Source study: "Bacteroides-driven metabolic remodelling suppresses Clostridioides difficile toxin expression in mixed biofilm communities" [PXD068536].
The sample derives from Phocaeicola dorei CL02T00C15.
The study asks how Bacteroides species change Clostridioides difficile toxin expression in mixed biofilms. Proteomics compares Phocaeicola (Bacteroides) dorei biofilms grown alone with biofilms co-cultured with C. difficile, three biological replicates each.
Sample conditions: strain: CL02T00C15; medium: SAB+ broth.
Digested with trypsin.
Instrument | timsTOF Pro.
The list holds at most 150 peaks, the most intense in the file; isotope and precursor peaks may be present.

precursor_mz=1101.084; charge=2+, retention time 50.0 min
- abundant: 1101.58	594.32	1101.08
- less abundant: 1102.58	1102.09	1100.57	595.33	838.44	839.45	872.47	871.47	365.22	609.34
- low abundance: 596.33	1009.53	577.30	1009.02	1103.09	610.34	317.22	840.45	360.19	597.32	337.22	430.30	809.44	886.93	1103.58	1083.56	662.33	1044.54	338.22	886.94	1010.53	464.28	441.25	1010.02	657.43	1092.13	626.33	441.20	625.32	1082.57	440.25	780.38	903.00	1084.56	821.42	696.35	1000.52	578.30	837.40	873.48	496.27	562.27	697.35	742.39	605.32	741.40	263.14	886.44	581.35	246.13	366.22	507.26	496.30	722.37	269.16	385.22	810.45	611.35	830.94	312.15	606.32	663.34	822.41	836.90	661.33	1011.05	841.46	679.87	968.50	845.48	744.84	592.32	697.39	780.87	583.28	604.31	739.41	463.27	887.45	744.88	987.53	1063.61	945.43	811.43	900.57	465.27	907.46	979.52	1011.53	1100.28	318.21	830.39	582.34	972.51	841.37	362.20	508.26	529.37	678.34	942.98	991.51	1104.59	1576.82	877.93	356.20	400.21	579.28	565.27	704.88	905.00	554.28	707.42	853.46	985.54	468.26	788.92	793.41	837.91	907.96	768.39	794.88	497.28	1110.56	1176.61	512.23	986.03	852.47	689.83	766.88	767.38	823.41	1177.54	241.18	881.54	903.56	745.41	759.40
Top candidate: IAPDVEALAEEYKDQVIIGK [good]
Mods: none
Elemental formula: C99H161N23O33
Theoretical neutral mass: 2200.1627 Da
Bond coverage: 13 of 19
Residues whose order the peaks leave open: P3-D4, A9-E11, K13-D14, I18-K20
Matched peaks: y3 (317.22), y4 (430.30), b5 (496.27), b5 M+1 (497.28), y5 (529.37), a6 (597.32), b6 (625.32), y6 (657.43), b7-H2O (678.34), b7 (696.35), b7 M+1 (697.35), y14++ (788.92), b8 (809.44), b8 M+1 (810.45), b15++ (836.90), b15++ M+1 (837.40), b15++ M+2 (837.91), y15++ (853.46), b16-NH3++ (877.93), b16++ (886.44), b16++ M+1 (886.94), y8 (900.57), y16++ (903.00), b17++ (942.98), b10-H2O (991.51), y18-NH3++ (1000.52), y18++ (1009.02), y19++ (1044.54), y9 (1063.61), prec++ (1101.08), prec++ M+1 (1101.58), prec++ M+2 (1102.09), prec++ M+3 (1102.58)